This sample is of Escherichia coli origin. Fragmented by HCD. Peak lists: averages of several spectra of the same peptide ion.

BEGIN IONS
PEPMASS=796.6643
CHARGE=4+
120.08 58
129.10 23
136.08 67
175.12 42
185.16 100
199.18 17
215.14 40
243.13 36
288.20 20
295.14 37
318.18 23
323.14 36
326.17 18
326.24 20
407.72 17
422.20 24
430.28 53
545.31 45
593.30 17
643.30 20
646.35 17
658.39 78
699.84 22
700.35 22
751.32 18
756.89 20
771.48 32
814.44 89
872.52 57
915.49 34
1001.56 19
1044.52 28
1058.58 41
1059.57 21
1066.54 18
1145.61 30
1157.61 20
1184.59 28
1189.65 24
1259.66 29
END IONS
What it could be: {"IVILPHQDLC[Pyro-carbamidomethyl]PDGAVLEANSGETILDAALR": 0.90}
Calculated monoisotopic mass: 3182.6282 Da
Intensity explained: 49%
Cleavages seen: 12 of 29
Protein match: 2Fe-2S ferredoxin (fdx, P0A9R4)
Taxon: Escherichia coli
Peak labels: 185.16 (a2), 658.39 (y6), 872.52 (y8), 430.28 (y4), 545.31 (y5), 175.12 (y1), 1058.58 (y10), 215.14 (int TI), 243.13 (int LE), 771.48 (y7), 1145.61 (y11), 1259.66 (y12), 1059.57 (y10 isotope), 288.20 (y2), 326.24 (b3), 1001.56 (y9)